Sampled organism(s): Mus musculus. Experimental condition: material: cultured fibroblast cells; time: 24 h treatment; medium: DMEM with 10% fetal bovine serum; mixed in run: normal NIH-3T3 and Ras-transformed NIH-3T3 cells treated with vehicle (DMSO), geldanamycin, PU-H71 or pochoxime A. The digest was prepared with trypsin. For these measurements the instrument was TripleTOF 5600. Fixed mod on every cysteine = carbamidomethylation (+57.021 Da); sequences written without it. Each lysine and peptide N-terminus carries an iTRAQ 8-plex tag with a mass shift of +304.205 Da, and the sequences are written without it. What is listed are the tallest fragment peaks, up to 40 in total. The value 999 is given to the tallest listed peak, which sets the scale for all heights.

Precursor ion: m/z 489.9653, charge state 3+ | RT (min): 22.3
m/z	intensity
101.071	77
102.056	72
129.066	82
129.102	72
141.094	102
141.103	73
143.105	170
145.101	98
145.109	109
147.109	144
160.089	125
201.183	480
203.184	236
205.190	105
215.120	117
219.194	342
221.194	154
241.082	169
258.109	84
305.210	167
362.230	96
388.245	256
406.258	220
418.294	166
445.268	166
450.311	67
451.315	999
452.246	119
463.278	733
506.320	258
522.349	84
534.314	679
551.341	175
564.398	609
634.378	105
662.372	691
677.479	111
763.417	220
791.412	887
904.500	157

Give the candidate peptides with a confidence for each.
1. TGAQELLK [99%]

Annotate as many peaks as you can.
ion	m/z
Q immonium	101.071
E immonium	102.056
int. GA	129.066
cleaved tag	305.210
b1	406.258
b2-H2O	445.268
y1	451.315
b2	463.278
a3	506.320
b3	534.314
y2	564.398
a4	634.378
b4	662.372
y3	677.479
a5	763.417
b5	791.412
b6	904.500